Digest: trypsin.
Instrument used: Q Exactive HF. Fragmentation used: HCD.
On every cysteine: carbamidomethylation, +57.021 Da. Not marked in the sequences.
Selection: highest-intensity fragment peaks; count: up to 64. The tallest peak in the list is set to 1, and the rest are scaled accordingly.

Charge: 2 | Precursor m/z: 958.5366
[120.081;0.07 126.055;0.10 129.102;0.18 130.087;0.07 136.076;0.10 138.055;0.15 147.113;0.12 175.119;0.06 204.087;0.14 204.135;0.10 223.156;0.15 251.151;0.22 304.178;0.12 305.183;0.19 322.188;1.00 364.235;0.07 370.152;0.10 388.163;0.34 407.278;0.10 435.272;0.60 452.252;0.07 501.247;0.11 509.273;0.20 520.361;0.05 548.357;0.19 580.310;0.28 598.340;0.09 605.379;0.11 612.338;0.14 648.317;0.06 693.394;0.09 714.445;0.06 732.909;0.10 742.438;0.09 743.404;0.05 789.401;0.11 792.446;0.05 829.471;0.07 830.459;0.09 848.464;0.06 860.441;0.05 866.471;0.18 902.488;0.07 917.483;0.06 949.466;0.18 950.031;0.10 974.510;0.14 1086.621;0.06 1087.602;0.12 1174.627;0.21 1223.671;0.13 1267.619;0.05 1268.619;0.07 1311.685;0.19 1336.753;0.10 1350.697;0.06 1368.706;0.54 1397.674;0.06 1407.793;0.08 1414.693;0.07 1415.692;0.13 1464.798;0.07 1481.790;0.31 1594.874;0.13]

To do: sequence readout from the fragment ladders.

For the precursor at m/z 958.5366 in charge state 2+, the neutral mass is 1915.059 Da.

The y-ion series, read from the C-terminus, with a start of 19.018 (water plus a proton):
y1 147.113: +128.095 = K
y2 204.135: +57.022 = G
y3 305.183: +101.048 = T
y4 452.252: +147.069 = F
y5 509.273: +57.021 = G
y6 580.310: +71.037 = A
y7 693.394: +113.084 = L/I
y8 830.459: +137.065 = H
y9 917.483: +87.024 = S
y10 974.510: +57.027 = G
y11 1087.602: +113.092 = L/I
y12 1174.627: +87.025 = S
y13 1311.685: +137.058 = H
y14 1368.706: +57.021 = G
y15 1481.790: +113.084 = L/I
y16 1594.874: +113.084 = L/I
MH+ minus the last y ion: 321.19 = a stretch of undetermined residues

In the b series, reading runs from the N-terminus and begins at a proton (1.007):
b? 322.188: +321.181 = a stretch of undetermined residues
b? 435.272: +113.084 = L/I
b? 548.357: +113.085 = L/I
b? 605.379: +57.022 = G
b? 742.438: +137.059 = H
b? 829.471: +87.033 = S
b? 1223.671: +394.200 = a stretch of undetermined residues
b? 1336.753: +113.082 = L/I
b? 1407.793: +71.040 = A

That gives [321.181 Da]LLGHSLGSHLAGFTGK; these steps do not settle the rest. Each L may be isoleucine.

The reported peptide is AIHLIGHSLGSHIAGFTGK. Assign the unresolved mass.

- AIH: calculated 321.180, observed 321.181
Peptide mass: 1915.043 Da (calculated).

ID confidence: 99%
Explained peaks:
m/z 120.081: imm. F
m/z 129.102: y1-H2O
m/z 130.087: y1-NH3
m/z 147.113: y1
m/z 204.135: y2
m/z 223.156: int IH-CO
m/z 251.151: int IH
m/z 304.178: b3-H2O
m/z 305.183: y3
m/z 322.188: b3
m/z 364.235: int IHL
m/z 407.278: a4
m/z 435.272: b4
m/z 452.252: y4
m/z 509.273: y5
m/z 520.361: a5
m/z 548.357: b5
m/z 580.310: y6
m/z 605.379: b6
m/z 612.338: b12++
m/z 693.394: y7
m/z 714.445: a7
m/z 732.909: b15++
m/z 742.438: b7
m/z 829.471: b8
m/z 830.459: y8
m/z 866.471: y17++
m/z 917.483: y9
m/z 974.510: y10
m/z 1087.602: y11
m/z 1174.627: y12
m/z 1223.671: b12
m/z 1311.685: y13
m/z 1336.753: b13
m/z 1350.697: y14-H2O
m/z 1368.706: y14
m/z 1407.793: b14
m/z 1481.790: y15
m/z 1594.874: y16